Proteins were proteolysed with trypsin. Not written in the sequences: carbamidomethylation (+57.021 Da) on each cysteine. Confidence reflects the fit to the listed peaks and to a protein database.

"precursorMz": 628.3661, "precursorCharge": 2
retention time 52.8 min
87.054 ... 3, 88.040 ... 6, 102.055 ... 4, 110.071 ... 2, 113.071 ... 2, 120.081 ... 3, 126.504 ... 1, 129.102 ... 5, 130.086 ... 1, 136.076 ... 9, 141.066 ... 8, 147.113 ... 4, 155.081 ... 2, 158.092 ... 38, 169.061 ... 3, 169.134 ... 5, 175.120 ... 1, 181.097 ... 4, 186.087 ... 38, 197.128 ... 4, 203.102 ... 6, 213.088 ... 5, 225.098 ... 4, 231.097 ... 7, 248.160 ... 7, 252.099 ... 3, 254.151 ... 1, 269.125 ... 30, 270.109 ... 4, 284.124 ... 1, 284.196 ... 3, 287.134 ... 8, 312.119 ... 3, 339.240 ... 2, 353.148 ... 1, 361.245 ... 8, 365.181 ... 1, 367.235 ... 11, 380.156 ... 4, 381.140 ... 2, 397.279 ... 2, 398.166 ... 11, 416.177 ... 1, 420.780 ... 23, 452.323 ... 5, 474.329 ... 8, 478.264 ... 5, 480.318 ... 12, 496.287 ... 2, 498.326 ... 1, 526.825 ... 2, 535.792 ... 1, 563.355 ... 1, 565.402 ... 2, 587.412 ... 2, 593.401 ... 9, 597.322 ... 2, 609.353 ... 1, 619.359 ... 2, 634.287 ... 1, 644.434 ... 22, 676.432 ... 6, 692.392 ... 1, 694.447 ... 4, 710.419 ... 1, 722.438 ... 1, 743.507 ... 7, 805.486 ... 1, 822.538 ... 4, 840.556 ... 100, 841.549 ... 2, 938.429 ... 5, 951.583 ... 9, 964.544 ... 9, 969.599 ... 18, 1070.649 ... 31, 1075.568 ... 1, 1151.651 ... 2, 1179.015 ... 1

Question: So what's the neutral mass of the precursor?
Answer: M = (m/z − 1.00728) × 2 = 1254.718 Da.

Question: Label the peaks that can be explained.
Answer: 147.113 (y1 +K), 248.160 (y2 +T), 361.245 (y3 +L), 474.329 (y4 +I), 587.412 (y5 +L), 644.434 (y6 +G), 743.507 (y7 +V), 840.556 (y8 +P), 420.780 (y8^2), 969.599 (y9 +E), 1070.649 (y10 +T), 186.087 (b2 +NA), 287.134 (b3 +T), 416.177 (b4 +E), 129.102 (y1-18), 130.086 (y1-17), 822.538 (y8-18), 951.583 (y9-18), 526.825 (y10-18^2), 169.061 (b2-17), 269.125 (b3-18), 270.109 (b3-17), 398.166 (b4-18), 87.054 (a1), 158.092 (a2), 619.359 (p-18^2), 169.134 (internal-PV-28), 197.128 (internal-PV), 203.102 (internal-TE-28), 213.088 (internal-TE-18), 231.097 (internal-TE), 254.151 (internal-PVG), 284.196 (internal-GLI), 367.235 (internal-PVGL), 397.279 (internal-GLIL), 480.318 (internal-PVGLI), 593.401 (internal-PVGLIL), 102.055 (imm. E)

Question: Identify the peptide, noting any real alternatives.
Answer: NATEPVGLILTK - near certain, 99%

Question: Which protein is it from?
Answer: UDP-N-acetylglucosamine diphosphorylase (SMACR_12608, A0A8S9A7S6), residues 293 to 304.

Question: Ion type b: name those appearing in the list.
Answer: b2, b3 and b4.